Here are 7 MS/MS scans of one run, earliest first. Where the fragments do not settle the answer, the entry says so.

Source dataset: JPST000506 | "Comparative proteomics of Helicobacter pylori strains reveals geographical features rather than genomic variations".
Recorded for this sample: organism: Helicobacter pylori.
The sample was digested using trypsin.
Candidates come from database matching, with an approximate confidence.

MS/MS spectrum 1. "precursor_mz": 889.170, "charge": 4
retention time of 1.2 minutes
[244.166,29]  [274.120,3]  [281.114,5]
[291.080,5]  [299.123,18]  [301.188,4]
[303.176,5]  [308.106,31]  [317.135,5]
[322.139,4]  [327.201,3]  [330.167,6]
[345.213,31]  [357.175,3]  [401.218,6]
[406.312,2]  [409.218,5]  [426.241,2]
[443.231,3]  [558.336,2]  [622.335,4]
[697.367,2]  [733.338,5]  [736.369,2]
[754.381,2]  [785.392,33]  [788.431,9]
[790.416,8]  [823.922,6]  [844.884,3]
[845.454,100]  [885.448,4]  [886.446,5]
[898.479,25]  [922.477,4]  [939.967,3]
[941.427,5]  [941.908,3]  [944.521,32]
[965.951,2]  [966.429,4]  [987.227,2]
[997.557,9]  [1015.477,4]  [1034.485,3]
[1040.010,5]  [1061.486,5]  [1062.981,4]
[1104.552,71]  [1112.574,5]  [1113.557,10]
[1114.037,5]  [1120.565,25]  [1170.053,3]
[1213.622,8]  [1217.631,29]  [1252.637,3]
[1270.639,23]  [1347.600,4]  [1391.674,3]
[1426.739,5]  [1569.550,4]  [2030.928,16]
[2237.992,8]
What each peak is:
244.166,y2
345.213,y3
788.431,y7
845.454,y8
944.521,y9
1104.552,y10
1217.631,y11
308.106,b2
733.338,b7
327.201,y3-H2O
885.448,y16-NH3(2+)
274.120,internal LC(cam)
357.175,internal NLE
401.218,internal WLT
First choice: FC(cam)PTGGISADNM(ox)HSYLNLENVLC(cam)VGGSWLTPK (fairly high, 90%)
Modified residues: carbamidomethylation on C2, oxidation on M12 and carbamidomethylation on C23
Monoisotopic mass: 3552.6476 Da
Backbone bonds with an ion: 9 of 31
Species: Helicobacter pylori
Precursor neutral mass: 3552.651 Da
Stretches of unproven order: F1-C2, P3-I7, S8-V21, G26-L29, P31-K32

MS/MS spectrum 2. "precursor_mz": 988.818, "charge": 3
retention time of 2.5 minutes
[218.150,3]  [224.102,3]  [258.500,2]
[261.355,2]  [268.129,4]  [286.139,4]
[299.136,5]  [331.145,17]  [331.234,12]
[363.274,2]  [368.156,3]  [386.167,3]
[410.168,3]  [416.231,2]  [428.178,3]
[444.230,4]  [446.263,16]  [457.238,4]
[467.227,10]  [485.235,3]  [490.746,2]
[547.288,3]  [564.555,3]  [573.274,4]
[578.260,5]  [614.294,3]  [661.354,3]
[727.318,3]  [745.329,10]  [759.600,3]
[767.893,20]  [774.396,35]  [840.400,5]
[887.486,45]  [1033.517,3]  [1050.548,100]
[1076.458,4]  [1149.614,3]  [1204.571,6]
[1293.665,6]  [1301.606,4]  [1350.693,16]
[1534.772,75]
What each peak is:
218.150,y2
331.234,y3
446.263,y4
774.396,y7
887.486,y8
1050.548,y9
1149.614,y10
1293.665,y12
1350.693,y13
1534.772,y15
767.893,y15(2+)
745.329,b6
1033.517,y9-NH3
286.139,b3-H2O
727.318,b6-H2O
840.400,b7-H2O
299.136,internal PSGG
331.145,internal IC(cam)G
386.167,internal PSGGS
444.230,internal IC(cam)GL
485.235,internal PSGGSV
First choice: TTTFYMIC(cam)GLLEPSGGSVYLNDVDLAK (high, 99%)
Modified residues: carbamidomethylation on C8
Monoisotopic mass: 2963.4296 Da
Backbone bonds with an ion: 11 of 26
Precursor neutral mass: 2963.432 Da
Stretches of unproven order: T1-M6, I7-E12, P13-S14, G16-S17, N21-V23, A26-K27

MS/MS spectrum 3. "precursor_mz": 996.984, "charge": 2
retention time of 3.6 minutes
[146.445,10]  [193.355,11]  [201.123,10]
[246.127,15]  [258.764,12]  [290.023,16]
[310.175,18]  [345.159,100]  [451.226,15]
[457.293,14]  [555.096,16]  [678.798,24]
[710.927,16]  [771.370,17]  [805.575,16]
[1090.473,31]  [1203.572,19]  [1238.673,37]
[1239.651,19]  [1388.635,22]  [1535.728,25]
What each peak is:
310.175,y2
771.370,y6
1090.473,y9
1203.572,y10
1388.635,y12
1535.728,y13
345.159,b3
246.127,a2
First choice: C(cam)LALFNALTSMDFQAYK (fairly high, 90%)
Modified residues: carbamidomethylation on C1
Monoisotopic mass: 1991.9485 Da
Backbone bonds with an ion: 7 of 16
Species: Helicobacter pylori
Precursor neutral mass: 1991.953 Da
Stretches of unproven order: C1-A3, N6-A7, T9-M11, D12-A15, Y16-K17

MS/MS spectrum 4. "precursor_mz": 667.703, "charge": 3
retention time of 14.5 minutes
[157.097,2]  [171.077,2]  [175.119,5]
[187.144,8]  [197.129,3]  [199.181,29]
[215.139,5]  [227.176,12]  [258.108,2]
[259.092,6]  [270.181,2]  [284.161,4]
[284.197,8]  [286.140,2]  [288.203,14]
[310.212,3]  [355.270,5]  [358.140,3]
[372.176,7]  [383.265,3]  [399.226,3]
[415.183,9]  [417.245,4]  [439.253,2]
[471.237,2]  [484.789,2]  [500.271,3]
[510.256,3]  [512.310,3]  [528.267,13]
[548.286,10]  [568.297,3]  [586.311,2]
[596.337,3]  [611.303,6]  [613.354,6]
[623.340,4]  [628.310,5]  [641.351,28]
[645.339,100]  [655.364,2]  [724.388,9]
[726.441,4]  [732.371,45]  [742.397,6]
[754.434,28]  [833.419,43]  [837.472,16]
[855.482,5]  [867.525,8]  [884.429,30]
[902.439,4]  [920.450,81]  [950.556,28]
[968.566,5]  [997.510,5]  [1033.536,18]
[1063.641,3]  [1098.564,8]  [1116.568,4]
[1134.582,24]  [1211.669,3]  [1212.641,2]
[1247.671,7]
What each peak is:
175.119,y1
288.203,y2
417.245,y3
548.286,y4
645.339,y5
732.371,y6
833.419,y7
920.450,y8
1033.536,y9
1134.582,y10
1247.671,y11
227.176,b2
284.197,b3
383.265,b4
512.310,b5
641.351,b6
754.434,b7
867.525,b8
968.566,b9
628.310,y5-NH3
902.439,y8-H2O
1116.568,y10-H2O
623.340,b6-H2O
950.556,b9-H2O
1063.641,b10-H2O
199.181,a2
355.270,a4
613.354,a6
726.441,a7
157.097,internal GV
187.144,internal IT-CO
197.129,internal IT-H2O
215.139,internal IT
259.092,internal EE
270.181,internal LGV
286.140,internal GVE
358.140,internal PME
372.176,internal EEI
399.226,internal LGVE
415.183,internal GVEE
First choice: ILGVEEIITLSTSPMELR (high, 99%)
Modified residues: none
Monoisotopic mass: 2000.0864 Da
Backbone bonds with an ion: 16 of 17
Species: Helicobacter pylori
Precursor neutral mass: 2000.087 Da
Stretches of unproven order: none

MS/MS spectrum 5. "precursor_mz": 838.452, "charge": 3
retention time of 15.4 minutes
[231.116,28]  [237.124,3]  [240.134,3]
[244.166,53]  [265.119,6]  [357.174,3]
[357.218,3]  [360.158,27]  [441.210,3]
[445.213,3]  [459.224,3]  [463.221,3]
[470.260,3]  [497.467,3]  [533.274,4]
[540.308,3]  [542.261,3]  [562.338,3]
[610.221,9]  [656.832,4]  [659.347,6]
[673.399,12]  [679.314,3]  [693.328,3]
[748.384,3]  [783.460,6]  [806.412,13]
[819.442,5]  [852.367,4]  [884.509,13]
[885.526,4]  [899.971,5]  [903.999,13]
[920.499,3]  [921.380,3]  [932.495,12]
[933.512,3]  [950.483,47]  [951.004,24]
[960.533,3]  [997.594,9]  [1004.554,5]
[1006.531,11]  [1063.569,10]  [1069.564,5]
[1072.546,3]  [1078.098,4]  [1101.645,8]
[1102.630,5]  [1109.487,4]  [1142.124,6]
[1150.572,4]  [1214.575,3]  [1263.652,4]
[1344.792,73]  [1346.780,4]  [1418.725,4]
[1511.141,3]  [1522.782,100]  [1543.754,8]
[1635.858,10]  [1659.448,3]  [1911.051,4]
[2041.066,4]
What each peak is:
244.166,y2
783.460,y7
884.509,y8
997.594,y9
1344.792,y12
903.999,y16(2+)
1142.124,y20(2+)
231.116,b2
360.158,b3
693.328,b12-H2O(2+)
806.412,b14-H2O(2+)
463.221,internal VEFS
562.338,internal PHLLT
First choice: MVEFSIYADIPHLLTPIITDPK (fairly high, 90%)
Modified residues: none
Monoisotopic mass: 2512.3287 Da
Backbone bonds with an ion: 8 of 21
Species: Helicobacter pylori
Precursor neutral mass: 2512.334 Da
Stretches of unproven order: M1-V2, F4-I6, Y7-I10, P11-L13, P16-D20, P21-K22

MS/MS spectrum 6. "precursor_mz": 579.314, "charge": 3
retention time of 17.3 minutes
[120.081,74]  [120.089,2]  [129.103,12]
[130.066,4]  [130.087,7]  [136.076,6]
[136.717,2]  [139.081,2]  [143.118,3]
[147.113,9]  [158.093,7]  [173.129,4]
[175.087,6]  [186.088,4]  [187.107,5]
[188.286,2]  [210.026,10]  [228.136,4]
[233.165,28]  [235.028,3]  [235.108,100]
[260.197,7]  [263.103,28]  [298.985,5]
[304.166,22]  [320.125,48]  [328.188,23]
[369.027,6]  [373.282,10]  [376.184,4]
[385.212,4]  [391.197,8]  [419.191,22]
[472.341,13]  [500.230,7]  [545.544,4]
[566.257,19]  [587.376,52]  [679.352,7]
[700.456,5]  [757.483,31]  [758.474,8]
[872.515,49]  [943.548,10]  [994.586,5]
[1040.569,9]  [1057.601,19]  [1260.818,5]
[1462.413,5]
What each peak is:
147.113,y1
260.197,y2
373.282,y3
587.376,y5
700.456,y6
757.483,y7
872.515,y8
943.548,y9
1057.601,y10
263.103,b2
320.125,b3
419.191,b4
566.257,b5
679.352,b6
129.103,y1-H2O
130.087,y1-NH3
1040.569,y10-NH3
235.108,a2
391.197,a4
158.093,internal NA-CO
186.088,internal NA
228.136,internal IN
304.166,internal FGV
328.188,internal IDV
385.212,internal GIDV
120.081,imm F
First choice: DFGVFINADGIDVLIK (high, 99%)
Modified residues: none
Monoisotopic mass: 1734.9192 Da
Backbone bonds with an ion: 13 of 15
Species: Helicobacter pylori
Precursor neutral mass: 1734.920 Da
Stretches of unproven order: D1-F2, D12-V13

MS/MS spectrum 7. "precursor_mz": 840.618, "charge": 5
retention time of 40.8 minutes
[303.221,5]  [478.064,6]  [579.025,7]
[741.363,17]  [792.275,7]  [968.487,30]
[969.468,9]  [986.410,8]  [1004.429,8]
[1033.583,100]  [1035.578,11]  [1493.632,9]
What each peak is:
741.363,y7
968.487,y10
1004.429,b8
986.410,b8-H2O
First choice: EIEAM(ox)REELFEIDTALLHGVC(cam)GISSLGMIGAVSSHASPR (low, 50%); else EIEAMREELFEIDTALLHGVC(cam)GISSLGM(ox)IGAVSSHASPR (very low, 5%)
Positional isomers that this scan does not fully resolve.
Precursor neutral mass: 4198.054 Da